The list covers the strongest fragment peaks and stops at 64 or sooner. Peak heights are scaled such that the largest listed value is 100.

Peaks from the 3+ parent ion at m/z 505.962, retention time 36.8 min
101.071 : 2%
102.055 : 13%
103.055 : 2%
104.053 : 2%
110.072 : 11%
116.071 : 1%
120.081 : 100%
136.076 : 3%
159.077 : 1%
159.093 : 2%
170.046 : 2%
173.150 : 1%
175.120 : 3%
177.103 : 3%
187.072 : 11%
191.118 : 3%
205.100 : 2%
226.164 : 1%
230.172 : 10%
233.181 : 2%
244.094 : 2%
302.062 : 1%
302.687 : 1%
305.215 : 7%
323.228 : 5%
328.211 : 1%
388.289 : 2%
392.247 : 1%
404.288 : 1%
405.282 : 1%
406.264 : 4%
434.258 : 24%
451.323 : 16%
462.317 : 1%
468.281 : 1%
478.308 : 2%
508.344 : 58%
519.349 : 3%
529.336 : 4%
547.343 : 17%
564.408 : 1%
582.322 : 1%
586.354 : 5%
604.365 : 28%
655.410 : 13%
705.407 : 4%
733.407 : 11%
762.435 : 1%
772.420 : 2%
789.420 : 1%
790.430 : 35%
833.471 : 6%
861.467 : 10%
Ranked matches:
1. (tmtpro)-ELGEGAFGK(tmtpro), probability 99%
Modifications: a TMTpro tag on the N-terminus and a TMTpro tag on K9
Calculated monoisotopic mass: 1514.8590 Da
Bonds covered: 8 of 8
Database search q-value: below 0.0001
Neutral mass: 1514.864 Da
Marked peaks:
102.06  Imm-E
120.08  Imm-F
159.08  internal-GE-CO
177.10  internal-FG-CO
187.07  internal-GE
205.10  internal-FG
226.16  y1(2+)
244.09  internal-GEG
305.22  whole tag
328.21  y3(2+)
406.26  a1
434.26  b1
451.32  y1
508.34  y2
519.35  a2
529.34  b2-H2O
547.34  b2
586.35  b3-H2O
604.37  b3
655.41  y3
733.41  b4
762.44  a5
772.42  b5-H2O
790.43  b5
833.47  a6
861.47  b6

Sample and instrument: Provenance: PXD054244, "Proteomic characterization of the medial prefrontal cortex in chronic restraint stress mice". organism=Mus musculus. Sample details: material: medial prefrontal cortex. Digest: trypsin. Tandem mass spectra were obtained on Orbitrap Fusion Lumos.